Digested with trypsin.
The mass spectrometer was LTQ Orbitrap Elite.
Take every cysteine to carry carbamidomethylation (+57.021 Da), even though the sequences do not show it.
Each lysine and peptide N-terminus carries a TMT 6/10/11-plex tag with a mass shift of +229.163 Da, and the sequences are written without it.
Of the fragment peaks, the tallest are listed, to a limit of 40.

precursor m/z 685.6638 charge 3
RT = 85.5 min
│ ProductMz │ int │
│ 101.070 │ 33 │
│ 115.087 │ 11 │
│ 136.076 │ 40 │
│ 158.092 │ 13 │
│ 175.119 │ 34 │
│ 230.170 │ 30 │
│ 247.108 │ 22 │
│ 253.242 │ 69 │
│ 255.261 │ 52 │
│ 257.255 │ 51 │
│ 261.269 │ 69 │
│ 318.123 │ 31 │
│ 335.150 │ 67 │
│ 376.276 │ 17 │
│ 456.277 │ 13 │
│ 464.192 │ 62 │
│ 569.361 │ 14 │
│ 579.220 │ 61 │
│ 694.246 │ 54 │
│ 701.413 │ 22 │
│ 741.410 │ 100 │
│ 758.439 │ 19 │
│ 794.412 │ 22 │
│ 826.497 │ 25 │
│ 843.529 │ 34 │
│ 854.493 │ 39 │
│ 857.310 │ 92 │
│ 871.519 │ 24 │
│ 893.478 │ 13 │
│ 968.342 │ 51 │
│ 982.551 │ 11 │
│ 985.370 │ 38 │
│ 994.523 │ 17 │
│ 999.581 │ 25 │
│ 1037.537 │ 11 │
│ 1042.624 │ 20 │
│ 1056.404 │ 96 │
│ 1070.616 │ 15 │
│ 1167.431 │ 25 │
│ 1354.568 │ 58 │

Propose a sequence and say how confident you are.
SRLDGLQAQYDDECR
Certainty: almost certain
Lower-ranked matches: none

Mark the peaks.
175.119 = y1+ +R; 335.150 = y2+ +C; 464.192 = y3+ +E; 579.220 = y4+ +D; 694.246 = y5+ +D; 857.310 = y6+ +Y; 985.370 = y7+ +Q; 1056.404 = y8+ +A; 1354.568 = y11+ +GLQ; 701.413 = b4+; 758.439 = b5+ +G; 871.519 = b6+ +L; 999.581 = b7+ +Q; 1070.616 = b8+ +A; 158.092 = y1-NH3+; 318.123 = y2-NH3+; 968.342 = y7-NH3+; 1167.431 = y9-NH3+; 456.277 = b2-NH3+; 569.361 = b3-NH3+; 741.410 = b5-NH3+; 854.493 = b6-NH3+; 982.551 = b7-NH3+; 843.529 = a6+; 1042.624 = a8+; 101.070 = imm(Q); 136.076 = imm(Y); 230.170 = cleaved tag

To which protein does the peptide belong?
Uncharacterized protein (MGAL_10B077567, A0A8B6HIW0), residues 365 to 379.

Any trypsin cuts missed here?
Cleavage was missed after R2, for a total of 1.

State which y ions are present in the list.
y1, y2, y3, y4, y5, y6, y7, y8 and y11.